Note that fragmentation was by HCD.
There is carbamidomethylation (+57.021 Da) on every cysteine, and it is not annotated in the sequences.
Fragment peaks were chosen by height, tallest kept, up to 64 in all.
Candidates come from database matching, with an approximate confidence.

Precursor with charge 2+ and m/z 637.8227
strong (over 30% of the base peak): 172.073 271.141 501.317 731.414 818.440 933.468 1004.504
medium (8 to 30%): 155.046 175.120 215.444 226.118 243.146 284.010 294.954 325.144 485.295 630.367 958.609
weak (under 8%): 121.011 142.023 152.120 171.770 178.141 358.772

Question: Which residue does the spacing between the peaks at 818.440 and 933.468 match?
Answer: The step is 115.028; aspartate (D) has residue mass 115.027 and matches it.

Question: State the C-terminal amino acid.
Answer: R, that is, arginine.

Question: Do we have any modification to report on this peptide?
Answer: No reportable modification.

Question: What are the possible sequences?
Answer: GNVADSTEPTKR
Confidence: 0.99
Other possibilities: nothing close

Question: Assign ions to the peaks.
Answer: 155.05 (b2-NH3); 172.07 (b2); 175.12 (y1); 243.15 (a3); 271.14 (b3); 501.32 (y4); 731.41 (y6); 818.44 (y7); 933.47 (y8); 1004.50 (y9)